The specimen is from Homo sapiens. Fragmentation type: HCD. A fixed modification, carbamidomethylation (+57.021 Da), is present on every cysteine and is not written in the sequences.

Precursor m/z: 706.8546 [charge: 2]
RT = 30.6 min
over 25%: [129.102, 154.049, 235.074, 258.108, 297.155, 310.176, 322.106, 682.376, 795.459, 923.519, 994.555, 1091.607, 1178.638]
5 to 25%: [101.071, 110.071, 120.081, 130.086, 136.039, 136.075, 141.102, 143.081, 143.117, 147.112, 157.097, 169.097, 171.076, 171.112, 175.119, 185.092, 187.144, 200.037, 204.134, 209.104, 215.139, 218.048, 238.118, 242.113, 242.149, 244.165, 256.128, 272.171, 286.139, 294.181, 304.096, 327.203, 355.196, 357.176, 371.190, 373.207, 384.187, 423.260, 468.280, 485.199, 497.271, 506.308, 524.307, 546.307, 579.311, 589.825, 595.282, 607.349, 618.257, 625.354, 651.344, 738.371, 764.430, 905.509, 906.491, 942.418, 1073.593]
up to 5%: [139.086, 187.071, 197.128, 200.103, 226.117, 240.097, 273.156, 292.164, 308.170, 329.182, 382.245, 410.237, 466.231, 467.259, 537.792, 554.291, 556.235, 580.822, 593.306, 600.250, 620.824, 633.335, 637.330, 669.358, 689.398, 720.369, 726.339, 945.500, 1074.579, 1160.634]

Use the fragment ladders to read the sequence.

A precursor at m/z 706.8546 with charge 2+ means a neutral mass of 1411.695 Da.

The y series is read from the C-terminus and starts from water plus a proton (19.018):
y1 147.112: +128.094 = K
y2 310.176: +163.064 = Y
y3 423.260: +113.084 = L/I
y4 524.307: +101.047 = T
y5 625.354: +101.047 = T
y6 682.376: +57.022 = G
y7 795.459: +113.083 = L/I
y8 923.519: +128.060 = Q
y9 994.555: +71.036 = A
y10 1091.607: +97.052 = P
y11 1178.638: +87.031 = S
From the final y ion to the full peptide (MH+): 234.06 = a gap consistent with M(+15.99) + S

For the b series, read from the N-terminus and start from a proton (1.007):
b2 235.074: +234.067 = a gap consistent with M(+15.99) + S
b3 322.106: +87.032 = S
b? 618.257: +296.151 = a gap (residues unknown)

Together the steps give (234.067 Da)SPAQLGTTLYK, with each open stretch written as its mass. Any L could be I.

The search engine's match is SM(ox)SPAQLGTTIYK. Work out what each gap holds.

- SM(ox): calculated 234.067, observed 234.067
Peptide mass: 1411.702 Da (calculated).

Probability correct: 0.99
Annotation: Q immonium (101.071), y1-H2O (129.102), y1-NH3 (130.086), Y immonium (136.075), internal PA-CO (141.102), internal LG-CO (143.117), y1 (147.112), internal SP-CO (157.097), internal PA (169.097), b2-CH4SO (171.076), internal LG (171.112), internal SP (185.092), internal TI-CO (187.144), internal TI-H2O (197.128), internal AQ (200.103), internal TI (215.139), b2 (235.074), internal SPA-H2O (238.118), internal QL (242.149), internal SPA (256.128), b3-CH4SO (258.108), y2-H2O (292.164), internal PAQ (297.155), b3-H2O (304.096), y2 (310.176), b3 (322.106), internal LGTT (373.207), internal SPAQ (384.187), internal PAQL (410.237), y3 (423.260), internal PAQLG (467.259), y4 (524.307), y10-NH3²⁺ (537.792), y10²⁺ (546.307), y11-H2O²⁺ (580.822), y11²⁺ (589.825), b6-H2O (600.250), y5-H2O (607.349), b6 (618.257), y5 (625.354), y6 (682.376), y7 (795.459), y8-H2O (905.509), y8-NH3 (906.491), y8 (923.519), y9 (994.555), y10-H2O (1073.593), y10-NH3 (1074.579), y10 (1091.607), y11-H2O (1160.634), y11 (1178.638)